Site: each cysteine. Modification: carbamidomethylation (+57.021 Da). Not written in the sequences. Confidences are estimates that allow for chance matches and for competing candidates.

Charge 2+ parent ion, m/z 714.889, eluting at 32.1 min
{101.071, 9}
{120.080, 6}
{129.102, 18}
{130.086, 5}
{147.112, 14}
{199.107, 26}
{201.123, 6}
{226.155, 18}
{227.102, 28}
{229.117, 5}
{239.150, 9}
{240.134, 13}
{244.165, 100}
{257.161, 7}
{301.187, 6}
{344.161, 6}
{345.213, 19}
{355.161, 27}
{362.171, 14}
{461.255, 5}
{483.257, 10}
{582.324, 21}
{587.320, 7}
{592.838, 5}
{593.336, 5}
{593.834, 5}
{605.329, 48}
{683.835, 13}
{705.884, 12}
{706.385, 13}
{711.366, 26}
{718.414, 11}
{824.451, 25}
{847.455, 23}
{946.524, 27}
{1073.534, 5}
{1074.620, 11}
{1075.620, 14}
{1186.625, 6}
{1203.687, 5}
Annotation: 147.112 y1 +K, 244.165 y2 +P, 345.213 y3 +T, 605.329 y5 +PY, 718.414 y6 +I, 847.455 y7 +E, 946.524 y8 +V, 1074.620 y9 +K, 227.102 b2 +(+26)-AE, 355.161 b3 +Q, 483.257 b4 +K, 582.324 b5 +V, 711.366 b6 +E, 824.451 b7 +I, 461.255 b8^2+ +P, 129.102 y1-H2O, 130.086 y1-NH3, 226.155 y2-H2O, 587.320 y5-H2O, 592.838 y10-H2O^2+, 199.107 a2, 705.884 prec-H2O^2+, 201.123 int VE-CO, 229.117 int VE, 257.161 int QK, 344.161 int PYT-H2O, 362.171 int PYT, 101.071 imm(Q), 593.336 y10-H2O^2+ M+1, 593.834 y10-H2O^2+ M+2, 706.385 prec-H2O^2+ M+1, 1075.620 y9 M+1
Assignment: (+26)-AEQKVEIPYTPK, probability 90%
Calculated monoisotopic mass: 1427.7660 Da | Intensity explained: 90% | Bond coverage: 10 of 11 | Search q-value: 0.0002 | Precursor neutral mass: 1427.763 Da

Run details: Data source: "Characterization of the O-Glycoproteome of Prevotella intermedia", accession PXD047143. The biological source of the sample is Prevotella intermedia ATCC 25611 = DSM 20706. The sample: strain: ATCC 25611. The digesting enzyme was trypsin. Spectra were acquired on Orbitrap Fusion Lumos.